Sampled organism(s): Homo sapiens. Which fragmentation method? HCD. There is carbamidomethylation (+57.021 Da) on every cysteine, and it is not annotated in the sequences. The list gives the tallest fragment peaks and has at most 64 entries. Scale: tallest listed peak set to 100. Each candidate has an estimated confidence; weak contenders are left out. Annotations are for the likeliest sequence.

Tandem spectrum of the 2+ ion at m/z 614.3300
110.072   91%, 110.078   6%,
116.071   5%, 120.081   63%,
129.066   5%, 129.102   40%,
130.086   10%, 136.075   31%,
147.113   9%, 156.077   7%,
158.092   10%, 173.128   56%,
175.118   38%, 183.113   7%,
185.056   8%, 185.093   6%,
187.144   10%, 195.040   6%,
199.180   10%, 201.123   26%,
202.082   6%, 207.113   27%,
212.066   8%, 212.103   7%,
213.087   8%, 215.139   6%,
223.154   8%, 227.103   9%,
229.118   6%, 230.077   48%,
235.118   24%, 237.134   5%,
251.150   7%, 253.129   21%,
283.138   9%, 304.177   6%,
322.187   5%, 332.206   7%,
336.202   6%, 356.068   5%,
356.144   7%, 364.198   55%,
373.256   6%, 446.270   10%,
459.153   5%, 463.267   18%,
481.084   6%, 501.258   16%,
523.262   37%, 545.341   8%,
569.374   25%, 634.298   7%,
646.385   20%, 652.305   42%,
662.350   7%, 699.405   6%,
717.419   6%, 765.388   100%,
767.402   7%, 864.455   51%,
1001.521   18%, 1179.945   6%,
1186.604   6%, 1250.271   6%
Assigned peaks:
y1 175.118
y2 322.187
y5 523.262
y6 652.305
y7 765.388
y8 864.455
y9 1001.521
y9²⁺ 501.258
b3 364.198
b4 463.267
y1-NH3 158.092
y2-H2O 304.177
y5-H2O²⁺ 253.129
y6-H2O 634.298
a3 336.202
internal SGG 202.082
internal LH-CO 223.154
internal HV 237.134
internal LH 251.150
immonium H 110.072
immonium F 120.081
Putative peptide: [+42.0106]-ALHVLESGGFR [0.90]
Modified residues: acetylation on the N-terminus; Error: +3.8 ppm; Bonds covered: 7 of 10; Taxon: Homo sapiens; Order not shown by the fragments: A1-L2, S7-G9